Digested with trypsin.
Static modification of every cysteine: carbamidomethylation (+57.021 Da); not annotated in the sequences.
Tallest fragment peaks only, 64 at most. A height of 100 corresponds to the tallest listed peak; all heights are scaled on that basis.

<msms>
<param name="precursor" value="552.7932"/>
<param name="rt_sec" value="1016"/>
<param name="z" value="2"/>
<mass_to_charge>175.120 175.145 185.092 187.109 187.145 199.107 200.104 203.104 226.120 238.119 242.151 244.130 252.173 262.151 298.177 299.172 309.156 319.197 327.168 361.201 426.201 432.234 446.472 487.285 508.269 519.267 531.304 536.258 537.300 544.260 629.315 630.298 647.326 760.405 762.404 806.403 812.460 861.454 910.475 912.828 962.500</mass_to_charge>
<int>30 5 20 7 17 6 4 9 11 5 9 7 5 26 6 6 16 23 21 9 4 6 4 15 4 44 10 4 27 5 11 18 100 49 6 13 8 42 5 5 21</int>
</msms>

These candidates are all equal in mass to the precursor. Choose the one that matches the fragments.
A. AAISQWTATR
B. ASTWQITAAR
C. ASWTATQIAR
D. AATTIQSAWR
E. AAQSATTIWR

Final answer: D, AATTIQSAWR.

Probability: 0.99
Fragment annotation: [(175.120, "y1"), (185.092, "internal-TT-H2O"), (203.104, "internal-TT"), (226.120, "b3-H2O"), (242.151, "internal-IQ"), (244.130, "b3"), (327.168, "b4-H2O"), (361.201, "y2"), (432.234, "y3"), (508.269, "y9-H2O++"), (519.267, "y4"), (629.315, "y5-H2O"), (630.298, "y5-NH3"), (647.326, "y5"), (760.405, "y6"), (861.454, "y7"), (962.500, "y8")]